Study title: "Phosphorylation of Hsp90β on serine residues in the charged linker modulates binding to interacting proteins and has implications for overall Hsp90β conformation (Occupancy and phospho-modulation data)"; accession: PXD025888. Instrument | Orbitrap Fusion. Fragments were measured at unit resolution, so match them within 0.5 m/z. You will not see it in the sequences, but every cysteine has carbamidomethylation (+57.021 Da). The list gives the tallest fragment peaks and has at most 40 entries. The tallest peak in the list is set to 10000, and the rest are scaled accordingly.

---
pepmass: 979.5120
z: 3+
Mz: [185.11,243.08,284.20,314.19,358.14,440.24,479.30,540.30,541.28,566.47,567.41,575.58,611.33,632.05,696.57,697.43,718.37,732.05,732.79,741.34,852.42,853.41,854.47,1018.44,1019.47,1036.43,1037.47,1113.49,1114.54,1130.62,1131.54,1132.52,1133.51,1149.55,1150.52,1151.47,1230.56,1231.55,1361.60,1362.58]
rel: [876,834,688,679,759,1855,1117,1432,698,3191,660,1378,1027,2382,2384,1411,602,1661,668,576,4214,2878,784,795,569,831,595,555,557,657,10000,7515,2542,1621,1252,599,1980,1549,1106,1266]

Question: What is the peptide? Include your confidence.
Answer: NHVQPYIPSILEALMVPTSQGFTEVR(+10.01) (high)

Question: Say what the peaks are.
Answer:
ion	m/z
y10	1131.54
y10 isotope	1132.52
b7	852.42
y10 2+	566.47
b7 isotope	853.41
b12 2+	696.57
b11 2+	632.05
y11	1230.56
b13 2+	732.05
b10	1149.55
y11 isotope	1231.55
b10 2+	575.58
b10 isotope	1150.52
b4	479.30
y12	1361.60
y1	185.11
b9	1036.43
b9-H2O	1018.44
y2	284.20
y6	718.37
b9 isotope	1037.47
y10-NH3	1114.54
y10-H2O	1113.49

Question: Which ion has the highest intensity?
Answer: The peak at m/z 1131.54 is the ion y10, which here means the last 10 residues (PTSQGFTEVR), charge 1+.

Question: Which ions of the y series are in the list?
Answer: y1, y2, y6, y10, y11 and y12.

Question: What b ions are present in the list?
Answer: b4, b7, b9, b10, b11, b12 and b13.

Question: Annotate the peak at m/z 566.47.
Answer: m/z 566.47 represents y10 2+, namely the last 10 residues (PTSQGFTEVR), charge 2+.